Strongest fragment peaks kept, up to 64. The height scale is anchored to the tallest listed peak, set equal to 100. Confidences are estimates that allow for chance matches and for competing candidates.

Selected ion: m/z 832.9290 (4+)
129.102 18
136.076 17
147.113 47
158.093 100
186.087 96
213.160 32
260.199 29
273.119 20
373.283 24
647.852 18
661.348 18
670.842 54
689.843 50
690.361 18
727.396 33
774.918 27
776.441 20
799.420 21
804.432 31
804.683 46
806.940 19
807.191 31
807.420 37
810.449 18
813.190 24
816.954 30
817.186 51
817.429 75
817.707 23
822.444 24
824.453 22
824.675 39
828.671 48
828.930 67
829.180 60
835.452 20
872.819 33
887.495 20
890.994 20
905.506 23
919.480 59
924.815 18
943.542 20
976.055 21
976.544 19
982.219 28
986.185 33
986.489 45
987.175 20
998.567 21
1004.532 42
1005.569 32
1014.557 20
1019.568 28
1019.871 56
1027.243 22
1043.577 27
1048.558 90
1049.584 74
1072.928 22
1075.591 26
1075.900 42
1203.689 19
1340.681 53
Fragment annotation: 147.113 [y1]; 260.199 [y2]; 373.283 [y3]; 661.348 [y11^2+]; 919.480 [y17^2+]; 1004.532 [y19^2+]; 1048.558 [y30^3+]; 186.087 [b2]; 273.119 [b3]; 689.843 [b14^2+]; 129.102 [y1-H2O]; 822.444 [b17-H2O^2+]; 158.093 [a2]; 828.671 [precursor-NH3^4+]; 136.076 [Y immonium]
Proposed peptide: NASNDIVRHGGSLGLGLAAM(+15.99)GTARQDVYDLLK
Probability: 0.90
Could also be: none
Precursor error: -3.7 ppm | Share of listed intensity explained: 30% | Backbone bonds with an ion: 9 of 31 | Protein: 26S proteasome non-ATPase regulatory subunit 1 (PSMD1, Q99460) | Species: Homo sapiens | Order taken from the database: N1-A2, N4-L13, G16-G21, T22-D29

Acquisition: Species of origin: Homo sapiens. The enzyme used for digestion was trypsin. Note that fragmentation was by HCD.